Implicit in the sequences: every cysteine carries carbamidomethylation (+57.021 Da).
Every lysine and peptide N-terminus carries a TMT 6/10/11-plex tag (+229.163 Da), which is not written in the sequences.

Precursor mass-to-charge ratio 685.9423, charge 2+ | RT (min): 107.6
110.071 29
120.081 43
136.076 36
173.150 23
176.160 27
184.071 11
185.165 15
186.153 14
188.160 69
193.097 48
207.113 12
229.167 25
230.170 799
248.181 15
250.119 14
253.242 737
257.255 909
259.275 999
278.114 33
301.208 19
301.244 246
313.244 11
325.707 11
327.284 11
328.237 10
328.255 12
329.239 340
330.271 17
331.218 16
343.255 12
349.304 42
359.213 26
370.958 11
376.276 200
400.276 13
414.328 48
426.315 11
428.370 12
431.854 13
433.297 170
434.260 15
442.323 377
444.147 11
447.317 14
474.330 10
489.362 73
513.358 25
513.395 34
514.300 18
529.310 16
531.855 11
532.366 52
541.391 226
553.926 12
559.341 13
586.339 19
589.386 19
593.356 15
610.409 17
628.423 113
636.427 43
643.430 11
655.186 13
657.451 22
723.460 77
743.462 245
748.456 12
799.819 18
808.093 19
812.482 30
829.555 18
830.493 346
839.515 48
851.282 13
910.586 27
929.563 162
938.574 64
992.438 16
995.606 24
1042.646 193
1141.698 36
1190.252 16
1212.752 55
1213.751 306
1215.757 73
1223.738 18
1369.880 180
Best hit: VLVSGPGVGK
Confidence: confident
Lower-ranked matches: -
PTMs: only the fixed ones; Chemical formula: C57[13C]8H113N13[15N]2O16; Protein match: Calponin-homology (CH) domain-containing protein (MGAL_10B092334B, A0A8B6CEG0); Organism: Mytilus galloprovincialis; Measured neutral mass: 1369.870 Da
Peak assignments: 230.170 cleaved tag; 301.244 a1; 329.239 b1; 376.276 y1; 414.328 a2; 433.297 y2; 442.323 b2; 513.395 a3; 532.366 y3; 541.391 b3; 589.386 y4; 610.409 b4-18; 628.423 b4; 743.462 y6; 812.482 y7-18; 830.493 y7; 839.515 b7; 929.563 y8; 995.606 b9; 1042.646 y9

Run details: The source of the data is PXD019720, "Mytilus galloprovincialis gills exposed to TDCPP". Sampled organism(s): Mytilus galloprovincialis. Sample conditions: run type: fraction series; material: gills; mixed conditions: control, solvent control (acetone) and TDCPP 10 µg/L at 7 and 28 days; extract: high pH reversed-phase peptide fraction; fraction: fraction 7. Peptides were generated by digestion with trypsin. MS instrument: LTQ Orbitrap Elite.